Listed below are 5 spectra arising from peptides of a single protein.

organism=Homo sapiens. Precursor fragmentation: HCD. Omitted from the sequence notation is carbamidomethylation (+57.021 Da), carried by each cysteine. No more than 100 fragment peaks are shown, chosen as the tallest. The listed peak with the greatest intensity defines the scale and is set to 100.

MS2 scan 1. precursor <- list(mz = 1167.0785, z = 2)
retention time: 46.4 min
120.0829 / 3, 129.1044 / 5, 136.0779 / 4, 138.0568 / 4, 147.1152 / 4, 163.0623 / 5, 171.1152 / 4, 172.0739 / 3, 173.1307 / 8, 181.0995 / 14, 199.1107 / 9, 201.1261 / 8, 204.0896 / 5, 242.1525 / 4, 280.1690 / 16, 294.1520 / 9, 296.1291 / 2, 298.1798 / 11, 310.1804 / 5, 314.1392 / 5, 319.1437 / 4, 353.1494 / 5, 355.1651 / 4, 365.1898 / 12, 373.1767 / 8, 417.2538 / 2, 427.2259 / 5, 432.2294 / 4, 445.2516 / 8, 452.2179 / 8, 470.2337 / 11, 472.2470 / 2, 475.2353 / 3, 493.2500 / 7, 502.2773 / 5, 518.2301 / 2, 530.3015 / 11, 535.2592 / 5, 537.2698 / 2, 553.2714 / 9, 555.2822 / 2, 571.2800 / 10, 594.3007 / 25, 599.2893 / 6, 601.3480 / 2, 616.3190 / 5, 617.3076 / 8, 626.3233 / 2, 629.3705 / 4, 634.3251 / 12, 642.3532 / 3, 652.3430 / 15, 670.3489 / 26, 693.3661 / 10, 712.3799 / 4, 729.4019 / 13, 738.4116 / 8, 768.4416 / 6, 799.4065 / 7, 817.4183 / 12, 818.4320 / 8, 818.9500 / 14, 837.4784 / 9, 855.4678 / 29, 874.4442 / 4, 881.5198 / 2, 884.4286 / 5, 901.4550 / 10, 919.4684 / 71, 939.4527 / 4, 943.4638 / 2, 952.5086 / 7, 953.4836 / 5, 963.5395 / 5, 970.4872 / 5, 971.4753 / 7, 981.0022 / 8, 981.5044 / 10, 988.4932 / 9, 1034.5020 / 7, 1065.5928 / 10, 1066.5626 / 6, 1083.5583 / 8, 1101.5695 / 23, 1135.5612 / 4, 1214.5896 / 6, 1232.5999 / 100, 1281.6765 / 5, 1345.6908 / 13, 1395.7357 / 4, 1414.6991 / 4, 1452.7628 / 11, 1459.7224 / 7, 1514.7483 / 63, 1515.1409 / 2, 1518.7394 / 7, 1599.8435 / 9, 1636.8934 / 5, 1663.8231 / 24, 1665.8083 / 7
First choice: SIGDPTVFGNLPTDPEVTQAM[Oxidation]K
P(correct): 99%
Next best: none
Matched peaks:
y11 1232.5999
y8 919.4684
y8-64 855.4678
b7 670.3489
y5 594.3007
y15 1663.8231
b11 1101.5695
PTV-18 internal 280.1690
b7-18 652.3430
PT-18 internal 181.0995
y12 1345.6908
b8 817.4183
y3 365.1898
PTV internal 298.1798
y5-64 530.3015
b5 470.2337
b6 571.2800
y8-18 901.4550
y18^2 iso1 981.5044
y6 693.3661
b6-18 553.2714
b10 988.4932
y2 294.1520
PT internal 199.1107
a2 173.1307
b2 201.1261
b11-18 1083.5583
b4 373.1767
PTVF internal 445.2516
y18^2 981.0022
b5-18 452.2179
b8-18 799.4065
y4 493.2500
y9 1034.5020
y13 1459.7224
y11-18 1214.5896
b13-18 1281.6765
y1-18 129.1044
PTVFGN internal 616.3190
DPT internal 314.1392
LPTD internal 427.2259
b9 874.4442
b4-18 355.1651
y6-64 629.3705
FGN internal 319.1437
y13-64 1395.7357
y1 147.1152
FGNL internal 432.2294
IG internal 171.1152
b14 1414.6991
GN internal 172.0739
imm F 120.0829
a7 642.3532
PEVTQA internal 626.3233
DPT-18 internal 296.1291
PEVTQ internal 555.2822

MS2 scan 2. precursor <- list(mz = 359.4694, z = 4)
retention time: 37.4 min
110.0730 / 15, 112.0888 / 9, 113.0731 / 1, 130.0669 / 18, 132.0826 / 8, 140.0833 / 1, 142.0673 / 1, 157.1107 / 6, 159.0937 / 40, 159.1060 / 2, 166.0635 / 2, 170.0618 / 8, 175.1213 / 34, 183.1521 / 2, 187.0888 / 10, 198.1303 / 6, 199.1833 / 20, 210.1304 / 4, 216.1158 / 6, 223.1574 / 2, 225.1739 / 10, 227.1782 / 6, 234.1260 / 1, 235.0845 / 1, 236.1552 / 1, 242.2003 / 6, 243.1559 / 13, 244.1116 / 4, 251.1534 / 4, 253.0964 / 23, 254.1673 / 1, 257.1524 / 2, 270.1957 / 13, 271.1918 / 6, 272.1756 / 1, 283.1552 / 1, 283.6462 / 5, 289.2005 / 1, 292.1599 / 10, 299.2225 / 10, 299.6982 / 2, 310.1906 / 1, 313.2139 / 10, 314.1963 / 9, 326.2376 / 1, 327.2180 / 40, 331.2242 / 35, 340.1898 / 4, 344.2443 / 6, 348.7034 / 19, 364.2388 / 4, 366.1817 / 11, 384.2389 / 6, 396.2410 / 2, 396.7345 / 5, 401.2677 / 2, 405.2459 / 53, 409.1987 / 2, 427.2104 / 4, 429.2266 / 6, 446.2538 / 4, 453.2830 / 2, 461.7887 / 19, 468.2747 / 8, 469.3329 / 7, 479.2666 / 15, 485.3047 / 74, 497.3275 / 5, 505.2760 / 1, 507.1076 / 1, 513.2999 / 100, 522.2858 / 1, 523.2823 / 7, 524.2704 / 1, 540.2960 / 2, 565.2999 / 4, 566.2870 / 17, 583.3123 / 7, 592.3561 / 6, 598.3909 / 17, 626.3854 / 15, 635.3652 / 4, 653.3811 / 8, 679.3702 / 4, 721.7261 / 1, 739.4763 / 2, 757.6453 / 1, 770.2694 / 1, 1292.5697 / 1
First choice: RLGWILIHDRR
P(correct): 99%
Next best: none
Matched peaks:
b4 513.2999
a4 485.3047
y6^2 405.2459
b3 327.2180
imm W 159.0937
y2 331.2242
y1 175.1213
HD internal 253.0964
IL-28 internal 199.1833
y5^2 348.7034
y7^2 461.7887
y4-17 566.2870
a5 598.3909
imm H 110.0730
b5 626.3854
LIHD internal 479.2666
b2 270.1957
IHD internal 366.1817
a3 299.2225
y2-18 313.2139
y4^2 292.1599
imm R-17 112.0888
y2-17 314.1963
y4 583.3123
IL internal 227.1782
y3-17 429.2266
GW-28 internal 216.1158
a2 242.2003
y1-18 157.1107
y6-17^2 396.7345
y4-17^2 283.6462
y5-17 679.3702
GW internal 244.1116
y5-17^2 340.1898
LIH internal 364.2388
y3 446.2538
y4-18 565.2999
IH internal 251.1534
HDR internal 409.1987
b4^2 257.1524
b6 739.4763
y6-18^2 396.2410
IH-28 internal 223.1574
b3-17 310.1906
IHDR internal 522.2858
y4-18^2 283.1552

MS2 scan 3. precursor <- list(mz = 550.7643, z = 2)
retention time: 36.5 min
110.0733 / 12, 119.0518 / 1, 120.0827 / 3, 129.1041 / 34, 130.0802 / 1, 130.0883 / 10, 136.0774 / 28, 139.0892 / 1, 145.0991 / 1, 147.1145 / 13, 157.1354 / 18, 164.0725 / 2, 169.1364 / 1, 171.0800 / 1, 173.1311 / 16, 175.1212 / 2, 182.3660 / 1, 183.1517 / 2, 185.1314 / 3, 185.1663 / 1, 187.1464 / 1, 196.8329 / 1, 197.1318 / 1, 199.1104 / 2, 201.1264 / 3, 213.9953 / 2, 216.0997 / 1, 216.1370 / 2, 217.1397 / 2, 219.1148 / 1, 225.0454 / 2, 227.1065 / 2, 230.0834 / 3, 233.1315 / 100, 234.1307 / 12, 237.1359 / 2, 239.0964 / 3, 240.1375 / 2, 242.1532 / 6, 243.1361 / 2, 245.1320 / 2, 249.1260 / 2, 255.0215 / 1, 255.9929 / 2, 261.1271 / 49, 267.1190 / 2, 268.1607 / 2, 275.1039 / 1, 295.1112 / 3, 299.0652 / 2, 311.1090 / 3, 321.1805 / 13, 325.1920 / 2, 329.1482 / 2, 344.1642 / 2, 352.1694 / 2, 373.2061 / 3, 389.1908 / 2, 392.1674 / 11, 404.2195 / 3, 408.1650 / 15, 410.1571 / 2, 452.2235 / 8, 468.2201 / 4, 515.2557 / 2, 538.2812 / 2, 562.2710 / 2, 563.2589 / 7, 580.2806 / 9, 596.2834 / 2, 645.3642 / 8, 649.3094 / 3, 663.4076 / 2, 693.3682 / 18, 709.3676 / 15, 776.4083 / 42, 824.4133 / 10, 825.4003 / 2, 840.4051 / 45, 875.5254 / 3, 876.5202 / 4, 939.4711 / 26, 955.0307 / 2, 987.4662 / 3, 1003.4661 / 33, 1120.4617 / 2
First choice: PYM[Oxidation]IQMSSK
P(correct): 99%
Next best: none
Matched peaks:
a2 233.1315
b2 261.1271
y7 840.4051
y7-64 776.4083
y1-18 129.1041
y8 1003.4661
imm Y 136.0774
y8-64 939.4711
y6 693.3682
b3 408.1650
y1 147.1145
y3 321.1805
y1-17 130.0883
y5 580.2806
y4 452.2235
y5-17 563.2589
IQ internal 242.1532
b5 649.3094
YM[Oxidation] internal 311.1090
y5-18 562.2710
b3-64 344.1642
y2-18 216.1370
M[Oxidation]IQ internal 389.1908

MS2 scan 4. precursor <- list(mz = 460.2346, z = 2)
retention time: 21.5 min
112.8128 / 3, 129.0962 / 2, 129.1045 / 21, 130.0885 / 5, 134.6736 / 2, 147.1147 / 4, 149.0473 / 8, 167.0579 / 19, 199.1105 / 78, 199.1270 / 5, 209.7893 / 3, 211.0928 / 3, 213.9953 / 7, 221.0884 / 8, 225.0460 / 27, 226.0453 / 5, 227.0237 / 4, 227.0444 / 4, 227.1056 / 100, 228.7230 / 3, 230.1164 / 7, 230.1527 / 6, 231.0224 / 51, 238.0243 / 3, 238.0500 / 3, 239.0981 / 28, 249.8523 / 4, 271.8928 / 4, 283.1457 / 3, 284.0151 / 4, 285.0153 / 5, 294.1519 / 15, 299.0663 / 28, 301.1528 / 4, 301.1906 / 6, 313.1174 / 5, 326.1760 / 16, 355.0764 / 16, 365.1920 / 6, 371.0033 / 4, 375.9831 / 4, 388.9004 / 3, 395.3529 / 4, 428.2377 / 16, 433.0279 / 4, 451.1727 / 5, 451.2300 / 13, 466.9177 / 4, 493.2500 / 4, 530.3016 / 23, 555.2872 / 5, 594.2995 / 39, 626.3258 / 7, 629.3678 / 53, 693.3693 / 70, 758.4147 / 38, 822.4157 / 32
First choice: PEVTQAM[Oxidation]K
P(correct): 99%
Next best: none
Matched peaks:
b2 227.1056
a2 199.1105
y6 693.3693
y6-64 629.3678
y5 594.2995
y7-64 758.4147
y7 822.4157
y5-64 530.3016
y1-18 129.1045
precursor-64^2 428.2377
b3 326.1760
y2 294.1519
precursor-18^2 451.2300
TQ internal 230.1164
b6 626.3258
y3-64 301.1906
y2-64 230.1527
y3 365.1920
y1-17 130.0885
b5 555.2872
y4 493.2500
TQA internal 301.1528
y1 147.1147
TQA-18 internal 283.1457

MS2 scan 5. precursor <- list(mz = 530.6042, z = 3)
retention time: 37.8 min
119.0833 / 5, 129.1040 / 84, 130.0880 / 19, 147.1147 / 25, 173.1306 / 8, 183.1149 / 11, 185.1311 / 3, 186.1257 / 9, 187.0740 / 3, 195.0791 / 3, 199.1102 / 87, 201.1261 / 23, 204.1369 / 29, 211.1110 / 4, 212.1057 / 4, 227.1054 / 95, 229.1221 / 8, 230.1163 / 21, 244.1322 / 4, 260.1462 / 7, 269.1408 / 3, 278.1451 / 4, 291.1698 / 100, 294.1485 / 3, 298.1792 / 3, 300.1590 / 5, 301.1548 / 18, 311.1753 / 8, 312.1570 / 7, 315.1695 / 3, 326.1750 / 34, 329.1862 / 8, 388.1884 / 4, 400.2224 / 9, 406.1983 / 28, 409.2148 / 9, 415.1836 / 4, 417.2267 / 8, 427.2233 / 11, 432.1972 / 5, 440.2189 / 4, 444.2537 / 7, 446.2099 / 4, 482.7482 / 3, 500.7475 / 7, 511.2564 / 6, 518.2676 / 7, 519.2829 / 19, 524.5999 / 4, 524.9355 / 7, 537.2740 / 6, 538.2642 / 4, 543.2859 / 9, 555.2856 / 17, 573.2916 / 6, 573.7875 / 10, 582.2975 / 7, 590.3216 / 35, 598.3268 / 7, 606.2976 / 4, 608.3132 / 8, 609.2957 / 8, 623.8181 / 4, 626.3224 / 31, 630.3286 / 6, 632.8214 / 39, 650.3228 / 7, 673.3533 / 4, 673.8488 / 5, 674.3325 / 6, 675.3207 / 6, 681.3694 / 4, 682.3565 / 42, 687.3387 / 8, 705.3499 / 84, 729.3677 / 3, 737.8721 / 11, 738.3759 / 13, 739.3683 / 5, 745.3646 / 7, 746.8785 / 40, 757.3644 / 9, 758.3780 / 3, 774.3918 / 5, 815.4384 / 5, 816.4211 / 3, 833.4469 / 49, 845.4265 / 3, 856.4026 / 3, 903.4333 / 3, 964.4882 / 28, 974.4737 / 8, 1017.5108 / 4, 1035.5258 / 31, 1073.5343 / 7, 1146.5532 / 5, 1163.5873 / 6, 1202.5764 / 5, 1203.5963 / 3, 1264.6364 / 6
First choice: PEVTQAMKDALDSGK
P(correct): 99%
Next best: none
Matched peaks:
y3 291.1698
b2 227.1054
a2 199.1102
y7 705.3499
y1-18 129.1040
y8 833.4469
y13^2 682.3565
y14^2 746.8785
y12^2 632.8214
y6 590.3216
b3 326.1750
y10 1035.5258
b6 626.3224
y2 204.1369
y4 406.1983
y9 964.4882
y1 147.1147
VT internal 201.1261
TQ internal 230.1163
y5 519.2829
y1-17 130.0880
TQA internal 301.1548
b5 555.2856
y14-18^2 iso1 738.3759
b4 427.2233
y14-18^2 737.8721
VT-18 internal 183.1149
y11-17^2 573.7875
VTQA internal 400.2224
b4-18 409.2148
b7 757.3644
y2-18 186.1257
EV internal 229.1221
VTQ internal 329.1862
y7-18 687.3387
y8^2 417.2267
b6-18 608.3132
b6-17 609.2957
VT-28 internal 173.1306
VTQ-18 internal 311.1753
y11^2 582.2975
a6 598.3268
b12^2 650.3228
b9^2 500.7475
precursor-17^3 524.9355
y5^2 260.1462
y10^2 518.2676
y6-17 573.2916
b5-18 537.2740
y11 1163.5873
y12 1264.6364
y11-17 1146.5532
DAL internal 300.1590
y13-17^2 673.8488
TQAM internal 432.1972
y8-18 815.4384
TQ-18 internal 212.1057
y13-18^2 673.3533
EV-18 internal 211.1110
precursor-18^3 524.5999
AMKD internal 446.2099
y4-18 388.1884
KD internal 244.1322
y10-18 1017.5108
y12-18^2 623.8181
DA internal 187.0740
y8-17 816.4211
a7 729.3677
y9^2 482.7482
AL internal 185.1311
a3 298.1792
KDA internal 315.1695

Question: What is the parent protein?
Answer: Tyrosine aminotransferase (TAT, P17735).

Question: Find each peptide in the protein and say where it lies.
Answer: PYMIQMSSK (3-11), SIGDPTVFGNLPTDPEVTQAMK (77-98), PEVTQAMK (91-98), PEVTQAMKDALDSGK (91-105), RLGWILIHDRR (288-298).

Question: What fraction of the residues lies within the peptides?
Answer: 49 of its 454 residues (11%).